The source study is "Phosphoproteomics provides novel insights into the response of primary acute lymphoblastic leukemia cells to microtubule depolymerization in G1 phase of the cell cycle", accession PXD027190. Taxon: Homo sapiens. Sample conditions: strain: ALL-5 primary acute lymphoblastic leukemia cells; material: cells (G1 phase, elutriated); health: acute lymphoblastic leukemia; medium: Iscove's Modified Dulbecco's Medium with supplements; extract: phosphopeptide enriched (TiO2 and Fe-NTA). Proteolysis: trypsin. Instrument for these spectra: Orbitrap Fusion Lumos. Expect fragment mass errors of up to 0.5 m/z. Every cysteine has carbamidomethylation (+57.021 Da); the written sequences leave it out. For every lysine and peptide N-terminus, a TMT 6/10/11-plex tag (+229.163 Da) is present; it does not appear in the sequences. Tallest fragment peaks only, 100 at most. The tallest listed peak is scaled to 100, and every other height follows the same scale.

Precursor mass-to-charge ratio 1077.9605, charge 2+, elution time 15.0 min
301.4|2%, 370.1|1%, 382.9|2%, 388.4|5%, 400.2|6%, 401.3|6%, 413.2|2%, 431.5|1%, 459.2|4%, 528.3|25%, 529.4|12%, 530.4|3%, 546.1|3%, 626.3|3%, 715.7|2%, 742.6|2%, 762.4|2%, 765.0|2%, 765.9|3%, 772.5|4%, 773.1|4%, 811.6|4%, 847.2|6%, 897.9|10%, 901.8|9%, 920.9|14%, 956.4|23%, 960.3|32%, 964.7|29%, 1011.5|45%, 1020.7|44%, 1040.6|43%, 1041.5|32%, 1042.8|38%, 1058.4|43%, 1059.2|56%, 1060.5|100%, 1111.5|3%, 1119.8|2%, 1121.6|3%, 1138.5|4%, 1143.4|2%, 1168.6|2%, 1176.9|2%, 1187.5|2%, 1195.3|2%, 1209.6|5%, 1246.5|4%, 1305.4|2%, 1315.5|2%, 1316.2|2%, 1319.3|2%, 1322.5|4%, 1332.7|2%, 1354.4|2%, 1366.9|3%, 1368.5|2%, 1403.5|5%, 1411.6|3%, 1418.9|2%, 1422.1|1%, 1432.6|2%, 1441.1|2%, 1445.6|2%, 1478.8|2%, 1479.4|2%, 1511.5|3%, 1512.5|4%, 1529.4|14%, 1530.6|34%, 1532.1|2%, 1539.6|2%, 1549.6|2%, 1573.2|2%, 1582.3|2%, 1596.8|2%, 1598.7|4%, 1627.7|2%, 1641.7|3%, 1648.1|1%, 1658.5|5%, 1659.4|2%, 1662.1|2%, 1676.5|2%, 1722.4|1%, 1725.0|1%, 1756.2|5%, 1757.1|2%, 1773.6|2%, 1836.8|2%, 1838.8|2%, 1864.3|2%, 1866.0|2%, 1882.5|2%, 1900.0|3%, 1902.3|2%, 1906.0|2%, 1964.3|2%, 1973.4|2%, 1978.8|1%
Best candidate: ASAS[Phospho]PGENDSGTGGEEPQR (confidence 98%)
Modified residues: phosphorylation on S4
Error: -0.0 ppm
Intensity explained: 19%
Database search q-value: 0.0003
From protein: Zinc finger homeobox protein 3 (ZFHX3, Q15911)
Protein's organism: Homo sapiens
Order not fixed by the main ion series: A3-S4, P5-E7, N8-D9, S10-T12, G13-E16, P17-R19
Identified fragments: 301.4 is b1 | 388.4 is b2 | 400.2 is y3 | 528.3 is b4-H3PO4 | 626.3 is b4 | 762.4 is b6-H2O | 772.5 is y7 | 811.6 is b7-H3PO4 | 1040.6 is b9-H3PO4 | 1041.5 is b9-H3PO4 13C | 1121.6 is b9-NH3 | 1138.5 is b9 | 1246.5 is y12 | 1529.4 is y15 | 1836.8 is y18-H2O